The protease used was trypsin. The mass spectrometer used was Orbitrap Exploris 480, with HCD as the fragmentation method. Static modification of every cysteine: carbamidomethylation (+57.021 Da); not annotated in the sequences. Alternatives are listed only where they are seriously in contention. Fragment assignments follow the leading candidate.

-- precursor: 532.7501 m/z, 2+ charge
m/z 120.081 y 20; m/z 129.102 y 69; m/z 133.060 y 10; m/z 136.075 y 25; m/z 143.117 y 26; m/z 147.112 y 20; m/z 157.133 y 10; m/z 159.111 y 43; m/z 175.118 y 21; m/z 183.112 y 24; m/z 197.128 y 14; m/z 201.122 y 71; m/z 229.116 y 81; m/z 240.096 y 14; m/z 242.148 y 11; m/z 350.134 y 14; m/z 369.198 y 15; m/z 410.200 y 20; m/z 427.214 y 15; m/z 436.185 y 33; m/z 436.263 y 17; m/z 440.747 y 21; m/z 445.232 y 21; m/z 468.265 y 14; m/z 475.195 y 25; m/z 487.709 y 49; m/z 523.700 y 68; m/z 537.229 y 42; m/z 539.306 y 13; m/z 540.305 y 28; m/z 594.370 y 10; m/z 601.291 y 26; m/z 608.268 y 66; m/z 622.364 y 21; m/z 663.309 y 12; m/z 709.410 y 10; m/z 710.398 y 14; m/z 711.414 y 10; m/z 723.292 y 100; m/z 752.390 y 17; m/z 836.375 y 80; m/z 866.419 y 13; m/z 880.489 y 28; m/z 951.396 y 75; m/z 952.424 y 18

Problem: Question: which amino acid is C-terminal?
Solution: K, lysine.

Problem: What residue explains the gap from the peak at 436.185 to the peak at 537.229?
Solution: That is a gap of 101.044, so it matches threonine (T) (residue mass 101.048).

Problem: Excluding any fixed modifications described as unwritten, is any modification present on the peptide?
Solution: No modification to report.

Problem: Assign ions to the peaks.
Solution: {"y(1)": 147.11, "y(3)": 436.19, "y(4)": 537.23, "y(5)": 608.27, "y(6)": 723.29, "y(7)": 836.38, "y(8)": 951.40, "b(2)": 229.12, "y(1)-H2O": 129.10, "a(2)": 201.12}

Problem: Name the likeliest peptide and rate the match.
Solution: LDLDATCEK - 0.99

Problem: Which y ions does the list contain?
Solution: y1, y3, y4, y5, y6, y7 and y8.

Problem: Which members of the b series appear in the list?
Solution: b2.

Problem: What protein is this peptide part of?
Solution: CARMIL pleckstrin homology domain-containing protein (crml-1, Q21301), residues 463 to 471.

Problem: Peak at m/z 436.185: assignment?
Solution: Assignment for m/z 436.185: y(3), i.e. the last 3 residues (CEK), charge 1+.